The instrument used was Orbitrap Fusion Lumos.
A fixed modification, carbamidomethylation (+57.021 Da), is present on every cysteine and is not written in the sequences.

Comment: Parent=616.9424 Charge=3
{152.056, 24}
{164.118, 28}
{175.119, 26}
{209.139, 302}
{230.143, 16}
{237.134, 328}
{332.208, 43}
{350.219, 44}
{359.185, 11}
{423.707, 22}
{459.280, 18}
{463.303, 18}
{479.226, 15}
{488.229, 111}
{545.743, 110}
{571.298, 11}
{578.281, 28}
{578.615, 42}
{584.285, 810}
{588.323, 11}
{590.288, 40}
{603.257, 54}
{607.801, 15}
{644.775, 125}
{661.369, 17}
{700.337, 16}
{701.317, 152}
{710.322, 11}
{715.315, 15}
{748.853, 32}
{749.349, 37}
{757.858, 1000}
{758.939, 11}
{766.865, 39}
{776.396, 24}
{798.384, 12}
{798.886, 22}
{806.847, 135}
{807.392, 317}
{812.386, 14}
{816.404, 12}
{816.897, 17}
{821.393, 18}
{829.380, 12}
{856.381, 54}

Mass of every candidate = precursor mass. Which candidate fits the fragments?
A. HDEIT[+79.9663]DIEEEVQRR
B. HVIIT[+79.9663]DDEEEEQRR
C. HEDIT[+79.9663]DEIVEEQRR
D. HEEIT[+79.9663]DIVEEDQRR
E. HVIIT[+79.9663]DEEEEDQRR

B.

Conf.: confident, 99%
Fragment ions: 175.119 (y1); 459.280 (y3); 230.143 (y3^2); 588.323 (y4); 359.185 (y5^2); 423.707 (y6^2); 488.229 (y7^2); 545.743 (y8^2); 603.257 (y9^2); 806.847 (y12^2); 856.381 (y13^2); 237.134 (b2); 350.219 (b3); 463.303 (b4); 571.298 (y4-NH3); 700.337 (y5-NH3); 829.380 (y6-NH3); 479.226 (y7-H2O^2); 644.775 (y10-H3PO4^2); 701.317 (y11-H3PO4^2); 757.858 (y12-H3PO4^2); 807.392 (y13-H3PO4^2); 332.208 (b3-H2O); 661.369 (b6-H3PO4); 776.396 (b7-H3PO4); 209.139 (a2); 584.285 (parent-H3PO4^3)